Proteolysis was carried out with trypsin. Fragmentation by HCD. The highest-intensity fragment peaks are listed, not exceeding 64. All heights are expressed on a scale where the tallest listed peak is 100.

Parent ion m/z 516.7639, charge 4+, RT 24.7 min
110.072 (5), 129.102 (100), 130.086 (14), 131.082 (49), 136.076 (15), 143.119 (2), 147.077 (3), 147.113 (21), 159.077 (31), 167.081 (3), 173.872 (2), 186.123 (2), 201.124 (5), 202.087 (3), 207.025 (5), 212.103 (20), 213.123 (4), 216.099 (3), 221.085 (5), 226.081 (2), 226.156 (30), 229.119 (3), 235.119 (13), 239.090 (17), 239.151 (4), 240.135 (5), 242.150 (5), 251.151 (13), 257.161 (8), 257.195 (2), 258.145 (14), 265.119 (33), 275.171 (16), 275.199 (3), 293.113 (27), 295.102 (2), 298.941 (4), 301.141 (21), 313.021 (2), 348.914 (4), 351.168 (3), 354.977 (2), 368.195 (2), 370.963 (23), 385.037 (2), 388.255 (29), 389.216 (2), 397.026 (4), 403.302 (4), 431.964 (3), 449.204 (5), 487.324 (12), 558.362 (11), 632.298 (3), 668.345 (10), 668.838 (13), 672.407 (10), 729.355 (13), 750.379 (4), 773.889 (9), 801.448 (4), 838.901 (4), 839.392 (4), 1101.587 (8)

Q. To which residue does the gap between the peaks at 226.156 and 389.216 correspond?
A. The gap equals 163.060 and corresponds to tyrosine (Y), which has a residue mass of 163.063.

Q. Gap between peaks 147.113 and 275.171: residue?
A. The two peaks differ by 128.058; this matches glutamine (Q), residue mass 128.059.

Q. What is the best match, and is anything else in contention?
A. PKYEPNPHYHENAVIQK
P(correct): 0.99

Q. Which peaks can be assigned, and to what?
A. 110.072 is H immonium, 129.102 is y1-H2O, 130.086 is y1-NH3, 136.076 is Y immonium, 147.113 is y1, 226.156 is b2, 257.161 is y2-H2O, 258.145 is y2-NH3, 275.171 is y2, 388.255 is y3, 389.216 is b3, 487.324 is y4, 558.362 is y5, 632.298 is b10(2+), 668.345 is y11(2+), 672.407 is y6, 729.355 is b6, 773.889 is y13(2+), 801.448 is y7, 838.901 is b14(2+), 1101.587 is y9

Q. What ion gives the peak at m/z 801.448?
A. m/z 801.448 is assigned as y7, that is, the last 7 residues (ENAVIQK), charge 1+.

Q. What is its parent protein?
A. Sentrin-specific protease 6 (SENP6, Q9GZR1), residues 779 to 795.

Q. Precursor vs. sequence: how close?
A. The deviation from the calculated m/z of 516.7629 is +1.9 ppm.

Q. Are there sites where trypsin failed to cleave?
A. 1 left uncut: after K2.